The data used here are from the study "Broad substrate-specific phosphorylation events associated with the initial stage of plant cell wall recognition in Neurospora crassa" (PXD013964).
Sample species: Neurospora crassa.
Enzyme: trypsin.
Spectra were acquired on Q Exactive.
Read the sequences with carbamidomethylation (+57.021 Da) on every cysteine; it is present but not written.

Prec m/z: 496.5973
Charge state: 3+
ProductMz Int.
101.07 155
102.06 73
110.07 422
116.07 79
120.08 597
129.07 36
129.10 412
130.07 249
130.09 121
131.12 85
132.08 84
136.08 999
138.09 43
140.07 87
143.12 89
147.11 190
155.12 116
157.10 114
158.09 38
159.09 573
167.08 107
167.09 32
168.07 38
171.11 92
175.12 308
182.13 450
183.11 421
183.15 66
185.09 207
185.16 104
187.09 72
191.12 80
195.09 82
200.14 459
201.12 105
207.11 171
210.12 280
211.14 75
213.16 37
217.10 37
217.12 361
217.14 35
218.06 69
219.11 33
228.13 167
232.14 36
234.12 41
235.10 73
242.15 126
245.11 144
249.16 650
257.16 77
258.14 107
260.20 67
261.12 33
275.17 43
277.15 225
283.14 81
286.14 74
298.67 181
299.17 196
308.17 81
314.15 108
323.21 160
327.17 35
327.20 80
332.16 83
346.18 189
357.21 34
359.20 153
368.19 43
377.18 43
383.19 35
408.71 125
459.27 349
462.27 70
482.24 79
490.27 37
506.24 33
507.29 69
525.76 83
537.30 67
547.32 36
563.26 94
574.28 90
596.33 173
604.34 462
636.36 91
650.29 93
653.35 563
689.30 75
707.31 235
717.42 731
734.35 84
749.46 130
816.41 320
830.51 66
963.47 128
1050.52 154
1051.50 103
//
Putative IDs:
1. QVLPSFYGHINGR | 0.99
PTMs: none
Molecular formula: C68H102N20O18
Calculated mass: 1486.7681 Da
Error: +1.3 ppm
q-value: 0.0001
Taxon: Neurospora crassa
Neutral mass: 1486.770 Da
Annotated peaks: immonium Y (136.08); immonium F (120.08); y6 (653.35); a2 (200.14); immonium H (110.07); y4 (459.27); y7 (816.41); y1 (175.12); b2-H2O (210.12); y3 (346.18); y5(2+) (298.67); y5 (596.33); b2 (228.13); b3-H2O (323.21); a1 (101.07); y9 (1050.52); y8 (963.47); y7(2+) (408.71); int PSF-H2O (314.15); y10(2+) (574.28); int PSF (332.16); y9(2+) (525.76); int GHI (308.17); y8(2+) (482.24); int PSFYGH (689.30); b5-H2O (507.29); y1-NH3 (158.09); y2 (232.14); y10(3+) (383.19); y6(2+) (327.17)